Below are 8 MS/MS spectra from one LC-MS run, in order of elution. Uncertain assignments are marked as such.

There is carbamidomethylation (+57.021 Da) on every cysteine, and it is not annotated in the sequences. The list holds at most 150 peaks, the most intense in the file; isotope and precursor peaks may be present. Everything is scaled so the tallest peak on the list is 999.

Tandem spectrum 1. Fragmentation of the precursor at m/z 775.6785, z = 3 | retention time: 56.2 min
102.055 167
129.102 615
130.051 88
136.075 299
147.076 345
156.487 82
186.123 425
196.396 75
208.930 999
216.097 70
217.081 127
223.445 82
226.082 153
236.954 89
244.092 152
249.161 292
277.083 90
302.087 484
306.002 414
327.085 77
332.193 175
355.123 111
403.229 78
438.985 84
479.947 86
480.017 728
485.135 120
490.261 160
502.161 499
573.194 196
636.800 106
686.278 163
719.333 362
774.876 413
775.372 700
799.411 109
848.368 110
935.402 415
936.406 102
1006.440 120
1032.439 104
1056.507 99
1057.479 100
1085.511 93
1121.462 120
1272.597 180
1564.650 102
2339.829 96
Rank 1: ENEM[Oxidation]AIEKLEDASENDSAGKQ with an M+1 precursor
Reliability: confident
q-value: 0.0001
Neutral mass: 2324.014 Da (M+1 peak)
Explained peaks: 502.16: b4-H2O; 935.40: y9; 719.33: y7; 147.08: y1; 573.19: b5-H2O; 332.19: y3; 102.06: a1; 686.28: b6-H2O; 490.26: y5; 226.08: b2-H2O; 244.09: b2; 1006.44: y10; 1121.46: y11; 355.12: b3-H2O; 848.37: y8; 1032.44: y19-NH3^2; 936.41: y9 isotope; 1057.48: b9-NH3; 1056.51: b9-H2O; 130.05: y1-NH3; 403.23: y4; 216.10: a2

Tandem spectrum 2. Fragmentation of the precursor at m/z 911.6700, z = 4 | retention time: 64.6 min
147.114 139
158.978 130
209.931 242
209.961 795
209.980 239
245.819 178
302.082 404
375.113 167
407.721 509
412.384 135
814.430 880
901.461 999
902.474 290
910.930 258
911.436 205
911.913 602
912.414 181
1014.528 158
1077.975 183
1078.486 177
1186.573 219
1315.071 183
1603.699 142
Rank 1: GFSDSGEKKEETDSNGIGSTAGVDSGDISPVDDIQK with an M+2 precursor
Reliability: possible
Other candidates: GFSDSGEKKEETDSN[Deamidated]GIGSTAGVDSGDISPVDDIQK with an M+1 precursor - unlikely
Neutral mass: 3642.651 Da (M+2 peak)
Explained peaks under the best match: 901.46: y8; 814.43: y7; 407.72: y7^2; 1186.57: y11; 1077.98: b22^2; 1078.49: b22^2 isotope; 375.11: int. DSGD; 1014.53: y9; 147.11: y1

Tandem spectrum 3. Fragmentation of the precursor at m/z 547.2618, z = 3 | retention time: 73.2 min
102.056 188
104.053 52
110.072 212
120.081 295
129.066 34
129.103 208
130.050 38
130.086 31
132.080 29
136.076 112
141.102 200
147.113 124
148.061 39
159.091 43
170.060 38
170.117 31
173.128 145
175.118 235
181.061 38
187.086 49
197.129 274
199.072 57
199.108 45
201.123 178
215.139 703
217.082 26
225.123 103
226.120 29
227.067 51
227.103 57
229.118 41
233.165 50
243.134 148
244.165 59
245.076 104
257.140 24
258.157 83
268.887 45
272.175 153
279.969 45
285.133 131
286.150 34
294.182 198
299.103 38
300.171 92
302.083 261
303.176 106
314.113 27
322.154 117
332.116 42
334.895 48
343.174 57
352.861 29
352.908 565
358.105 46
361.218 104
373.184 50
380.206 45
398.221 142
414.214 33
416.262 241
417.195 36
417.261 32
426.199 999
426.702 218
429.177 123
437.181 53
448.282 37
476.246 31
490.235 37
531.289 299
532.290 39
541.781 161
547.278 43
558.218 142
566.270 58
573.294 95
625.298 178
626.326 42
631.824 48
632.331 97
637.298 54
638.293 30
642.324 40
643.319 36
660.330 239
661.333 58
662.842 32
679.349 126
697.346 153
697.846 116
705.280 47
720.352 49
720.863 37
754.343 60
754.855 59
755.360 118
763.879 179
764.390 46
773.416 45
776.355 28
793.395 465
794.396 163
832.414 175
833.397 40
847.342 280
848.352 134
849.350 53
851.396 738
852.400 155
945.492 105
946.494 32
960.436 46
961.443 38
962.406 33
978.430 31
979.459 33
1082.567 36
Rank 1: EDMFRGEIEDLQR with an M+2 precursor
Reliability: confident
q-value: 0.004
Neutral mass: 1638.764 Da (M+2 peak)
Explained peaks: 531.29: y4; 120.08: imm(F); 847.34: b7-H2O; 416.26: y3; 660.33: y5; 175.12: y1; 102.06: a1; 697.35: y11^2; 848.35: b7-H2O isotope; 755.36: y12^2 isotope; 322.15: y5-NH3^2; 697.85: y11^2 isotope; 303.18: y2; 245.08: b2; 632.33: y10^2 isotope; 754.86: y12^2; 661.33: y5 isotope; 343.17: int. RGE; 849.35: b7-H2O 2nd isotope; 104.05: imm(M); 227.07: b2-H2O; 631.82: y10^2; 358.11: b3-H2O; 773.42: y6; 642.32: y5-H2O; 532.29: y4 isotope; 490.24: int. FRGE; 286.15: y2-NH3; 417.26: y3 isotope; 978.43: b8; 217.08: a2; 257.14: y4-H2O^2

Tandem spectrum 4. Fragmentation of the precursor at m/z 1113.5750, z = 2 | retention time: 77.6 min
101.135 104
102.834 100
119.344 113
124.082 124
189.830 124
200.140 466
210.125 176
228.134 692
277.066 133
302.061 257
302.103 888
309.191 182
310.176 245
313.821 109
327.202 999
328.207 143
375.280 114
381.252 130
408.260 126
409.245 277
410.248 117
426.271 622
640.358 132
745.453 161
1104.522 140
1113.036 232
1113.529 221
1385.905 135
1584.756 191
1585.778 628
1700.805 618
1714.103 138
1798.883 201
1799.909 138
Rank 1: QVVVVDPEAYTYDEEVIKK with an M+2 precursor
Reliability: probable
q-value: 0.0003
Neutral mass: 2225.135 Da (M+2 peak)
Explained peaks: 327.20: b3; 228.13: b2; 426.27: b4; 200.14: a2; 409.25: b4-NH3; 310.18: b3-NH3; 1798.88: y15; 1584.76: y13; 309.19: b3-H2O; 210.13: b2-H2O; 745.45: y6; 328.21: b3 isotope; 640.36: b6; 408.26: b4-H2O; 410.25: b4-NH3 isotope

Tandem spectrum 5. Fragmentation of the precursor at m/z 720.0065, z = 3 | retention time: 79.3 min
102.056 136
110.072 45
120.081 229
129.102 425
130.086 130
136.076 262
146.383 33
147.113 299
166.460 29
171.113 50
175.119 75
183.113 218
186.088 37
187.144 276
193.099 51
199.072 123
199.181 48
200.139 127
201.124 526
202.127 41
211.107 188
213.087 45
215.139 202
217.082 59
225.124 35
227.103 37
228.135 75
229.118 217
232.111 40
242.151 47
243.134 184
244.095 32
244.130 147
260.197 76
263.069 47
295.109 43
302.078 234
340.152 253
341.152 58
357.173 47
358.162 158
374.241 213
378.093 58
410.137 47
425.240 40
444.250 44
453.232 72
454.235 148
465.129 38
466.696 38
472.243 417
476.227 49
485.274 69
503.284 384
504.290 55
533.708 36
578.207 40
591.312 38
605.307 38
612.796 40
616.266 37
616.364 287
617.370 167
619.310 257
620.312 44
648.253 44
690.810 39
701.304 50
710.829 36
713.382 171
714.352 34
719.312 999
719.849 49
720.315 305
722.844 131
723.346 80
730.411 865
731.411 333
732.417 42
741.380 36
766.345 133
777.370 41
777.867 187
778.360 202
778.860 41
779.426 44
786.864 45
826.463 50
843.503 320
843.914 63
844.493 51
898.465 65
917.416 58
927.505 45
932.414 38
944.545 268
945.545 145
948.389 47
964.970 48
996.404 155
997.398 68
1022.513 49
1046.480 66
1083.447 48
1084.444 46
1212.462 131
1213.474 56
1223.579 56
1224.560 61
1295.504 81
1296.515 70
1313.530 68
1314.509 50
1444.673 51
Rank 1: KDEVFM[Oxidation]DDSETLNLENLK with an M+2 precursor
Reliability: confident
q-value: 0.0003
Neutral mass: 2156.998 Da (M+2 peak)
Explained peaks: 730.41: y6; 201.12: int. EV-CO; 129.10: y1-H2O; 472.24: b4; 503.28: y4; 731.41: y6 isotope; 843.50: y7; 147.11: y1; 616.36: y5; 187.14: int. TL-CO; 944.55: y8; 619.31: b5; 120.08: imm(F); 229.12: int. EV; 374.24: y3; 215.14: int. TL; 211.11: int. EV-H2O; 243.13: int. LE; 713.38: y6-NH3; 617.37: y5 isotope; 996.40: b8; 454.24: b4-H2O; 244.13: b2; 945.55: y8 isotope; 102.06: imm(E); 766.35: b6; 1212.46: b10; 130.09: y1-NH3; 200.14: int. LN-CO; 199.07: int. SE-H2O; 1295.50: b11-H2O; 260.20: y2; 228.14: int. LN; 1296.52: b11-H2O isotope; 485.27: y4-H2O; 1313.53: b11; 217.08: int. SE; 1213.47: b10 isotope; 504.29: y4 isotope; 826.46: y7-NH3; 263.07: int. M[Oxidation]D; 410.14: int. FM[Oxidation]D; 648.25: b11-H2O^2; 620.31: b5 isotope; 444.25: a4; 732.42: y6 2nd isotope; 202.13: int. EV-CO isotope; 591.31: a5; 465.13: int. M[Oxidation]DDS; 227.10: b2-NH3; 533.71: b9-NH3^2; 225.12: int. LE-H2O; 244.10: int. EN

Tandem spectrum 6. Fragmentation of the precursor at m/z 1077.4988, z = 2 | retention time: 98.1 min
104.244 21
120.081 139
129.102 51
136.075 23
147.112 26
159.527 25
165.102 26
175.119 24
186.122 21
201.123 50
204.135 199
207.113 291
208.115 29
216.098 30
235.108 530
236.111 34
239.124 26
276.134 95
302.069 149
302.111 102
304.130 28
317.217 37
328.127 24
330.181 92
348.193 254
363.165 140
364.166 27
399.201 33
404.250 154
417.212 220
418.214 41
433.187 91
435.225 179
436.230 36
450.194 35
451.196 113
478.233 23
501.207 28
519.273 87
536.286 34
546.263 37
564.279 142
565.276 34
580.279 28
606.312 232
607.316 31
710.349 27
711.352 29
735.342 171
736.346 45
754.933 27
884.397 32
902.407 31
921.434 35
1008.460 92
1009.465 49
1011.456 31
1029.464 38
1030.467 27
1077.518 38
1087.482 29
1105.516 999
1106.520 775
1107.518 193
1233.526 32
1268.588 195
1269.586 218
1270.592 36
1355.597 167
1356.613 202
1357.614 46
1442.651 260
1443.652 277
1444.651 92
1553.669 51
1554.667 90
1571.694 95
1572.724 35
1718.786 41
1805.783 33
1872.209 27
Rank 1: SFLSFQSSYPSWESDSLGK with an M+2 precursor
Reliability: confident
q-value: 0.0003
Neutral mass: 2152.983 Da (M+2 peak)
Explained peaks: 1105.52: y10; 1106.52: y10 isotope; 235.11: b2; 207.11: a2; 1443.65: y13 isotope; 1442.65: y13; 348.19: b3; 606.31: y6; 417.21: b4-H2O; 1269.59: y11 isotope; 204.14: y2; 1268.59: y11; 1107.52: y10 2nd isotope; 435.23: b4; 735.34: y7; 1355.60: y12; 404.25: y4; 564.28: b5-H2O; 363.17: int. SFQ; 120.08: imm(F); 276.13: int. FQ; 1444.65: y13 2nd isotope; 330.18: b3-H2O; 1008.46: y9; 1554.67: y14-NH3 isotope; 519.27: y5; 1553.67: y14-NH3; 129.10: y1-H2O; 201.12: int. LS; 1009.47: y9 isotope; 736.35: y7 isotope; 418.21: b4-H2O isotope; 1029.46: b9-H2O; 317.22: y3; 1270.59: y11 2nd isotope; 436.23: b4 isotope; 921.43: y8; 236.11: b2 isotope; 884.40: b8; 607.32: y6 isotope; 216.10: int. QS; 711.35: b6 isotope; 208.12: a2 isotope; 364.17: int. SFQ isotope; 1030.47: b9-H2O isotope; 710.35: b6; 147.11: y1; 136.08: imm(Y); 186.12: y2-H2O

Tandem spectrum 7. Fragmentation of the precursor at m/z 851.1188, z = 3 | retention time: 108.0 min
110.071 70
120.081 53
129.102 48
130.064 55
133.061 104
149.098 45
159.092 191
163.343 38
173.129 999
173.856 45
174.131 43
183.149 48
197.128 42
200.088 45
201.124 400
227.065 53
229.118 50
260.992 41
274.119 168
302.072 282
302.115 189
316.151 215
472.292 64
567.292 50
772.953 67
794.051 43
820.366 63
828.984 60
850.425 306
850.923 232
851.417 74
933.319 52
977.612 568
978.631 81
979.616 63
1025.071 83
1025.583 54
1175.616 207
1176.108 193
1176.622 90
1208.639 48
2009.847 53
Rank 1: SIDWDNYITNTHIPGLITHVLK with an M+1 precursor
Reliability: possible
Neutral mass: 2550.335 Da (M+1 peak)
Explained peaks: 173.13: a2; 977.61: y9; 201.12: b2; 316.15: b3; 1175.62: y20^2; 1176.11: y20^2 isotope; 159.09: imm(W); 302.12: int. DW; 274.12: int. DW-CO; 1025.07: y18^2; 110.07: imm(H); 828.98: y15^2; 229.12: int. ID; 129.10: y1-H2O; 174.13: a2 isotope

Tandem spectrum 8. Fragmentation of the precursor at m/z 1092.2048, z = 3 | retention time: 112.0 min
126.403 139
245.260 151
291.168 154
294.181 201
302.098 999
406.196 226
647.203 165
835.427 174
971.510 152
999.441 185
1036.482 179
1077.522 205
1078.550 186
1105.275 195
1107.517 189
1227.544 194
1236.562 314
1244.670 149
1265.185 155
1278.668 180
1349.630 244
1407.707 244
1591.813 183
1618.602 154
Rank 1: RQGNVDEAEEVLNQTQILEAQIM[Oxidation]EIDSGK with an M+1 precursor
Reliability: probable
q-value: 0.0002
Neutral mass: 3273.593 Da (M+1 peak)
Explained peaks: 1236.56: y11; 1349.63: y12; 406.20: y4; 1227.54: b11; 1107.52: y10; 999.44: b9; 1036.48: y9; 291.17: y3

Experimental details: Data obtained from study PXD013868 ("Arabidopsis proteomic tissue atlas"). Sampled organism(s): Arabidopsis thaliana. Conditions of this sample: strain: Columbia-0; genotype: wild type. Cleaved with trypsin. The peptide ions were fragmented by HCD; the mass spectrometer was Q Exactive HF.